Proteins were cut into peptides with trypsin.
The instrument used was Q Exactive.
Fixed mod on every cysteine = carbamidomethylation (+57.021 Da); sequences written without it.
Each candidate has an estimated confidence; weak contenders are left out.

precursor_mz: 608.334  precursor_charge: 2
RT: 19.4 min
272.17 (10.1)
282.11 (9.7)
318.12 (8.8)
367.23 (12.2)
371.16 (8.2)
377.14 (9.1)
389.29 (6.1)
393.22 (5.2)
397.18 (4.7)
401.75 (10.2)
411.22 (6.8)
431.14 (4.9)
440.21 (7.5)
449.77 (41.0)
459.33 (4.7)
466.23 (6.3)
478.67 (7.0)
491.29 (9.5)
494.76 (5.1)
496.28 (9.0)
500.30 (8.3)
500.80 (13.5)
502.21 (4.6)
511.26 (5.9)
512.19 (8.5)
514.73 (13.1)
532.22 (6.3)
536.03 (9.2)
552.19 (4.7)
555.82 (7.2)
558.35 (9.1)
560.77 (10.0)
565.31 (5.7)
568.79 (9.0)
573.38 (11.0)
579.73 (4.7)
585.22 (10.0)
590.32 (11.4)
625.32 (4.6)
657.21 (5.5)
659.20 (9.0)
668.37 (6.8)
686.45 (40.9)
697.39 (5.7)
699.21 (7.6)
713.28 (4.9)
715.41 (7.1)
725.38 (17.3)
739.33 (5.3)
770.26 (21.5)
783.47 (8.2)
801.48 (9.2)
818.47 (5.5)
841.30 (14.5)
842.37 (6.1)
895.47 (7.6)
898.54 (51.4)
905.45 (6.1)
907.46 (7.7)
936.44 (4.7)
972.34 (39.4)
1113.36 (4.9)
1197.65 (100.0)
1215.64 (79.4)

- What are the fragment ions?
  318.12 b3, 397.18 b4-H2O, 449.77 y8 2+, 459.33 y4, 491.29 y9-H2O 2+, 500.30 y9 2+, 512.19 b5-H2O, 573.38 y5, 686.45 y6, 739.33 b7-H2O, 783.47 y7-H2O, 801.48 y7, 898.54 y8

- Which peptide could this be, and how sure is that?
  ESTPDINALKK
Certainty: 0.99

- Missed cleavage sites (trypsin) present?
  1, namely after K10.

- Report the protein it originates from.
  Serine hydroxymethyltransferase (shmt, Q8W4V3), residues 487 to 497.

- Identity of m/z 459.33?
  m/z 459.33 is due to y4, that is, the last 4 residues (ALKK), charge 1+.